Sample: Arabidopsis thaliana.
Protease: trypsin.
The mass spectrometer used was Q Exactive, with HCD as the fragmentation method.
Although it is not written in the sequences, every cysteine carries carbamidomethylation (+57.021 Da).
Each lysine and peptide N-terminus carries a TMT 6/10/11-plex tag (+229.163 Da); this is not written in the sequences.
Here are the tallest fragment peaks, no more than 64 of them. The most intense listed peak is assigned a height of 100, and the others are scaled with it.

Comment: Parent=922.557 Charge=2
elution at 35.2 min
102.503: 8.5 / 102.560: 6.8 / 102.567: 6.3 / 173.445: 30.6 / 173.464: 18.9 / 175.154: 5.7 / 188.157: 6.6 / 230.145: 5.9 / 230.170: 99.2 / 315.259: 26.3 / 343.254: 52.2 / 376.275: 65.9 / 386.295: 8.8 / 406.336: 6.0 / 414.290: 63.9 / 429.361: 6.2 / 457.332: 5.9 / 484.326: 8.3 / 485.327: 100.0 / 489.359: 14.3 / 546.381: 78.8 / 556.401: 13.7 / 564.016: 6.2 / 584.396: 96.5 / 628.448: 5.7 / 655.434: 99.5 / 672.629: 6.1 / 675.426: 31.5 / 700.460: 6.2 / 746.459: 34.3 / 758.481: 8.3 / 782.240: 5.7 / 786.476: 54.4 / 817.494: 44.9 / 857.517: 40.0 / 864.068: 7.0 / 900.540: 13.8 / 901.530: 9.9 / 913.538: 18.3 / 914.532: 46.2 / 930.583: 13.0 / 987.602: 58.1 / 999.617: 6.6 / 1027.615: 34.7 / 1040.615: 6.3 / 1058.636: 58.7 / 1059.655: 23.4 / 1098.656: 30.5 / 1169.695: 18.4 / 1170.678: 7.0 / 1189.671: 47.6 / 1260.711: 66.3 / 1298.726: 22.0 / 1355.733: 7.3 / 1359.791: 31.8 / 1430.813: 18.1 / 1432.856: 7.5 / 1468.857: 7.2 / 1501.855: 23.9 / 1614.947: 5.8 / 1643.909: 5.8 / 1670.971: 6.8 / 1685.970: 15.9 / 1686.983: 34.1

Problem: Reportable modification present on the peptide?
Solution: No, there is none to report.

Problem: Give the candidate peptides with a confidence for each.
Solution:
  LAAVAMAGLAAEGLK: 0.99

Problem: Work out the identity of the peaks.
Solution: tag ion at 230.170; a1 at 315.259; b1 at 343.254; y1 at 376.275; a2 at 386.295; b2 at 414.290; a3 at 457.332; b3 at 485.327; y2 at 489.359; y3 at 546.381; a4 at 556.401; b4 at 584.396; b5 at 655.434; y4 at 675.426; y5 at 746.459; a6 at 758.481; b6 at 786.476; y6 at 817.494; b7 at 857.517; prec-H2O(2+) at 913.538; b8 at 914.532; y7 at 930.583; y8 at 987.602; a9 at 999.617; b9 at 1027.615; y9-H2O at 1040.615; y9 at 1058.636; b10 at 1098.656; b11 at 1169.695; y10 at 1189.671; y11 at 1260.711; b12 at 1298.726; b13 at 1355.733; y12 at 1359.791; y13 at 1430.813; b14 at 1468.857; y14 at 1501.855